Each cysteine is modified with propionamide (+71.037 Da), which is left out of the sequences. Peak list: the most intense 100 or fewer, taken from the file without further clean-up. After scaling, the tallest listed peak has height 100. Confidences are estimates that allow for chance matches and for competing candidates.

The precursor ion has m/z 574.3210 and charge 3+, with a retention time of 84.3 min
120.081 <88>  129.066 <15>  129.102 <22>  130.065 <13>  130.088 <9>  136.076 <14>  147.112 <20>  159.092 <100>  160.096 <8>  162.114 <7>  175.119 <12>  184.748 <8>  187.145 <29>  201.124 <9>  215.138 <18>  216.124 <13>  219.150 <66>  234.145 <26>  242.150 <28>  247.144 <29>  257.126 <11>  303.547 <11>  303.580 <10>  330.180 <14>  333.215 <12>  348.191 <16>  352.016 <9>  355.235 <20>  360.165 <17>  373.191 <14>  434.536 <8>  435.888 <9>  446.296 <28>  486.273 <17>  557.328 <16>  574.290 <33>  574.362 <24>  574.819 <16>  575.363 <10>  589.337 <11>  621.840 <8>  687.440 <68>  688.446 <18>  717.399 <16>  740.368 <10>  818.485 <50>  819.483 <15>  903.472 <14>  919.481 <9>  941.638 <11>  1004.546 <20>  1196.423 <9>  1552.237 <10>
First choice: FVTLQQWMLQLVSK
Estimated confidence: near certain, 99%
Calculated mass: 1719.9382 Da | Precursor mass error: +1.7 ppm | Bond coverage: 10 of 13 | Neutral mass: 1719.941 Da
Matched peaks: 120.08 (Imm-F), 129.10 (y1-H2O), 130.09 (y1-NH3), 147.11 (y1), 159.09 (Imm-W), 160.10 (Imm-W M+1), 201.12 (int(VT)), 215.14 (y4-NH3++), 219.15 (a2), 234.15 (y2), 242.15 (int(LQ)), 247.14 (b2), 257.13 (int(QQ)), 330.18 (b3-H2O), 333.22 (y3), 348.19 (b3), 355.24 (int(LQL)), 373.19 (int(MLQ)), 446.30 (y4), 486.27 (int(MLQL)), 557.33 (y5-NH3), 589.34 (b5), 621.84 (y10-H2O++), 687.44 (y6), 688.45 (y6 M+1), 717.40 (b6), 818.49 (y7), 819.48 (y7 M+1), 903.47 (b7), 1004.55 (y8)

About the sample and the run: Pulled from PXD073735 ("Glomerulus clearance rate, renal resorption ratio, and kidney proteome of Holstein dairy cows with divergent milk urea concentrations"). organism=Bos taurus. Sample details: strain: German Holstein; material: kidney cortex and medulla; medium: total mixed ration, 15% crude protein. Enzyme: trypsin. Instrument used: Q Exactive HF.